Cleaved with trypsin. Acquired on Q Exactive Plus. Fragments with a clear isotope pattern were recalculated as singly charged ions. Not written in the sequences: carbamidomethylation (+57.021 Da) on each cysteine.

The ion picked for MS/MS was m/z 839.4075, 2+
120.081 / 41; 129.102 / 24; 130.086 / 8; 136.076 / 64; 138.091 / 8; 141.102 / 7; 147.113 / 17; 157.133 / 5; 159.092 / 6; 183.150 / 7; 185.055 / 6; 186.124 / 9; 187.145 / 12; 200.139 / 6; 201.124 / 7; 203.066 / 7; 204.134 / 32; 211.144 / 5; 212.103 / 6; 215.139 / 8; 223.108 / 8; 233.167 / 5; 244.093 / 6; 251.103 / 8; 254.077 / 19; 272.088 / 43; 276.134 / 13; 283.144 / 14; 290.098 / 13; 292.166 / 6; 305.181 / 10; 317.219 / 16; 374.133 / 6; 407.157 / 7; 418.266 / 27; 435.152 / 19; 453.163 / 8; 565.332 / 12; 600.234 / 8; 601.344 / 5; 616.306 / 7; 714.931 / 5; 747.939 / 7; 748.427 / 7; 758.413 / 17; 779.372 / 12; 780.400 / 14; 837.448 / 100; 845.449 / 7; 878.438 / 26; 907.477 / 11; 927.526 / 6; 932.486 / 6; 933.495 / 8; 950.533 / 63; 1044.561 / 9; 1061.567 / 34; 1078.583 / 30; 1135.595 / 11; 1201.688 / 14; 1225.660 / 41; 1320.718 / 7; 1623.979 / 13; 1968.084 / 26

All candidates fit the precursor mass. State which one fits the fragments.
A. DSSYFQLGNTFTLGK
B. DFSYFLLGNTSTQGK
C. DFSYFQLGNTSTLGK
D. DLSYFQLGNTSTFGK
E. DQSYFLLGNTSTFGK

Option: A; peptide: DSSYFQLGNTFTLGK. Counting the matched b and y ions gives 13 for A, 2 for B, 4 for C, 2 for D and 3 for E.

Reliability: secure
Assigned peaks: 120.081 = immonium F, 129.102 = y_1-18, 130.086 = y_1-17, 136.076 = immonium Y, 147.113 = y_1, 185.055 = b_2-18, 186.124 = y_2-18, 187.145 = internal-TL-28, 203.066 = b_2, 204.134 = y_2, 215.139 = internal-TL, 223.108 = internal-SY-28, 251.103 = internal-SY, 272.088 = b_3-18, 276.134 = internal-FQ, 290.098 = b_3, 317.219 = y_3, 418.266 = y_4, 435.152 = b_4-18, 453.163 = b_4, 565.332 = y_5, 600.234 = b_5, 837.448 = y_8, 950.533 = y_9, 1061.567 = y_10-17, 1078.583 = y_10, 1225.660 = y_11